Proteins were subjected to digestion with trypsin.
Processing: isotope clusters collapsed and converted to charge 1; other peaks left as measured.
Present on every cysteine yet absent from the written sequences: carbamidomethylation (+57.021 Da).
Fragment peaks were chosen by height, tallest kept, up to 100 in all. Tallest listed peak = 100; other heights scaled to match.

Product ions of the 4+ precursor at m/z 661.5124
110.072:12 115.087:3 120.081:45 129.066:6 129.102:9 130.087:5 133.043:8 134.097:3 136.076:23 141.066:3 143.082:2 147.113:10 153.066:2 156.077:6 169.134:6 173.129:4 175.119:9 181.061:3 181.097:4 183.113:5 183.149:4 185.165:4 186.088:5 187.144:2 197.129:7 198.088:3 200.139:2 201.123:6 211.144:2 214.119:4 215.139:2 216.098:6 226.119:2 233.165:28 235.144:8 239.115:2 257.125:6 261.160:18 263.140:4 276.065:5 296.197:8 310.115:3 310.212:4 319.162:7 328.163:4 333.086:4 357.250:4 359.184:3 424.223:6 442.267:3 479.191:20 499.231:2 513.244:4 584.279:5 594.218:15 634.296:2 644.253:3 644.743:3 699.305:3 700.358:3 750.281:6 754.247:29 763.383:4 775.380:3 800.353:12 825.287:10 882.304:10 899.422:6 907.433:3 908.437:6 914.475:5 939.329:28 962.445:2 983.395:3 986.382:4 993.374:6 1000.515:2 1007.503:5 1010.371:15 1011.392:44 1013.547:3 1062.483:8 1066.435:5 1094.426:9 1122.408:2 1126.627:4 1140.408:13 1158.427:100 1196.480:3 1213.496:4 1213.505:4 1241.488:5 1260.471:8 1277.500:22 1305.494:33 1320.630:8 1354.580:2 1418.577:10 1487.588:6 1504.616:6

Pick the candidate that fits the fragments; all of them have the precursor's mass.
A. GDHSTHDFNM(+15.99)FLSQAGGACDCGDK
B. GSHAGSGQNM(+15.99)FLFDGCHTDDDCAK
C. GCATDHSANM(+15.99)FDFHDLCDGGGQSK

Best fit: A
Number of matched b and y ions: 15 for A, 1 for B and 2 for C.

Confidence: 99%
Peak annotations: 147.113 y1 | 319.162 y3 | 479.191 y4 | 594.218 y5 | 754.247 y6 | 825.287 y7 | 882.304 y8 | 939.329 y9 | 1010.371 y10 | 310.115 b3 | 750.281 b7 | 1011.392 b9 | 1158.427 b10 | 1305.494 b11 | 1418.577 b12 | 129.102 y1-H2O | 130.087 y1-NH3 | 993.374 b9-H2O | 1094.426 b10-CH4SO | 1140.408 b10-H2O | 644.743 b11-NH3²⁺ | 1354.580 b12-CH4SO | 983.395 a9 | 1277.500 a11 | 129.066 internal-AG | 173.129 internal-LS-CO | 183.113 internal-LS-H2O | 186.088 internal-AGG | 198.088 internal-SQ-H2O | 201.123 internal-LS | 216.098 internal-SQ | 233.165 internal-FL-CO | 239.115 internal-TH | 257.125 internal-QAG | 261.160 internal-FL | 276.065 internal-CD | 333.086 internal-DCG | 110.072 imm H | 120.081 imm F | 133.043 imm C(cam)